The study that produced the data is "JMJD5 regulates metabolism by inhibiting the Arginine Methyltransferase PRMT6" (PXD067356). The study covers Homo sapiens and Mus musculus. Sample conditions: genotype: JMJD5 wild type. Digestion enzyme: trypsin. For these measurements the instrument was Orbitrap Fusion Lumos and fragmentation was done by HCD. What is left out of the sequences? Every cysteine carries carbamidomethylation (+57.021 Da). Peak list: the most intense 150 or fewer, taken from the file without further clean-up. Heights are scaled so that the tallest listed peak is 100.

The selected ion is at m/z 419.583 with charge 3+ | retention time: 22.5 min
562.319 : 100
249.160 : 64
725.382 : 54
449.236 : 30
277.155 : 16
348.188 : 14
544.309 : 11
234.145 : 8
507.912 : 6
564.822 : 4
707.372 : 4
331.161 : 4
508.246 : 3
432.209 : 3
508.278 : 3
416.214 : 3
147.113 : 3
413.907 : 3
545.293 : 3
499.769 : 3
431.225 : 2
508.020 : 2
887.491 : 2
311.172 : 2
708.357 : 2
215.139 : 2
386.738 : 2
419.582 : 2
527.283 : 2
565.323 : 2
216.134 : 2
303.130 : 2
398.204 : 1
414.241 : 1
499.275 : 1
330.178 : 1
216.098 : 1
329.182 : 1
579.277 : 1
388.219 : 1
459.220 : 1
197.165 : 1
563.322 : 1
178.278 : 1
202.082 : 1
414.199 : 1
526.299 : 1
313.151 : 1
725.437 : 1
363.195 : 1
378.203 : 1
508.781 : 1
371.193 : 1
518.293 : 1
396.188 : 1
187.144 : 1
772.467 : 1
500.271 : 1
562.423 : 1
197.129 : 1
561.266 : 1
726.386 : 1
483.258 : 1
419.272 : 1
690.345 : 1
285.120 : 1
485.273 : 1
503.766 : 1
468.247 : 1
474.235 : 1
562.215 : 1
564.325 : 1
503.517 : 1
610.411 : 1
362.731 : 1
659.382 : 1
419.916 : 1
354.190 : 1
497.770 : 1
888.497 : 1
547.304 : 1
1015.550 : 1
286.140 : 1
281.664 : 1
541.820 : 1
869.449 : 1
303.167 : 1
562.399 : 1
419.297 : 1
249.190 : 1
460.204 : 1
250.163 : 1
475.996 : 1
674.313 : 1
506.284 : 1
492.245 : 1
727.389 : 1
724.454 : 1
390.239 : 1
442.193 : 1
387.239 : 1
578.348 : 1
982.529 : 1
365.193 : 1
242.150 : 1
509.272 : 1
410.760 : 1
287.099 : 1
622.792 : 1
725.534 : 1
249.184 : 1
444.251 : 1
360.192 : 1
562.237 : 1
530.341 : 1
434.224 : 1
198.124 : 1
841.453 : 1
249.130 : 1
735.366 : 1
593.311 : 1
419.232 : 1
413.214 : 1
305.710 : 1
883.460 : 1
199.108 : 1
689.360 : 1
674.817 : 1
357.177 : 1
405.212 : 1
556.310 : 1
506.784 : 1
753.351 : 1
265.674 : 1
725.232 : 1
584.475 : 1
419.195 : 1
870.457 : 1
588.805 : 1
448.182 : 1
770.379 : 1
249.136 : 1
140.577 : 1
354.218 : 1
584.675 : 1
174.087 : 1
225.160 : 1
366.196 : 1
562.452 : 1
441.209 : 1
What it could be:
- KIQDLERQVK [90%]
Formula: C54H97N17O17
Monoisotopic mass: 1255.7248 Da
Explained intensity: 8%
Organism: Homo sapiens
Explained peaks: 147.11 y1; 225.16 b2-NH3; 265.67 y4++; 386.74 y6++; 387.24 y6++ iso1; 413.91 prec-NH3+++; 414.24 prec-NH3+++ iso1; 419.58 prec+++; 419.92 prec+++ iso1; 444.25 y7++; 468.25 b4-NH3; 485.27 b4; 497.77 b8-NH3++; 499.28 y8-H2O++; 499.77 y8-NH3++; 500.27 y8-NH3++ iso1; 506.28 b8++; 506.78 b8++ iso1; 508.28 y8++; 508.78 y8++ iso1; 530.34 y4; 547.30 b9-NH3++; 556.31 y9-NH3++; 564.82 y9++; 565.32 y9++ iso1; 659.38 y5; 772.47 y6; 887.49 y7; 888.50 y7 iso1; 1015.55 y8